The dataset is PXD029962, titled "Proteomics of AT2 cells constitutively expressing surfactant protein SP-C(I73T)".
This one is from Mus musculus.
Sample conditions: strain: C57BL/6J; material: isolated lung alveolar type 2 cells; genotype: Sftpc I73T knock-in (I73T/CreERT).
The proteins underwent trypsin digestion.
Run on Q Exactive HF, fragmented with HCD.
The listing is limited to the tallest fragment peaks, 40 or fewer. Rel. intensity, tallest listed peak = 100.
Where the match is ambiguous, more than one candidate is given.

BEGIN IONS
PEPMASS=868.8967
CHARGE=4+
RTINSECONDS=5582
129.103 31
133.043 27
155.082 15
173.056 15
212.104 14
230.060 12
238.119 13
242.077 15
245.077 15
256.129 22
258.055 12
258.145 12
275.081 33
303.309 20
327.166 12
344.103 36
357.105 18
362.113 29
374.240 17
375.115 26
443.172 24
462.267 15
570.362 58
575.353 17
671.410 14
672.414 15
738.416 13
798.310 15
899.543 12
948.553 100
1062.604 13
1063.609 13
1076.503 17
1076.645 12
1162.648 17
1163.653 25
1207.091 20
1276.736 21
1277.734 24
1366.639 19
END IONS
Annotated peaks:
462.27,y4
575.35,y5
738.42,y6
948.55,y8
1076.65,y9
173.06,b2
375.12,b4
242.08,b3-H2O
357.11,b4-H2O
238.12,internal PGT-H2O
256.13,internal PGT
327.17,internal PGTA
443.17,internal AC(+57.02)PN
133.04,C(cam) immonium
Peptide call: DGSDEPGTAAC(+57.02)PNGSFHC(+57.02)TNTGYKPLYILSSR, 60%
Neutral mass: 3471.558 Da
Looks chimeric with: C(+57.02)NSVLTYNLTPVVQK/2 at m/z 868.46, with b2 275.08, b3 362.11, y3 374.24, y5 570.36, y6 671.41, y10 1162.65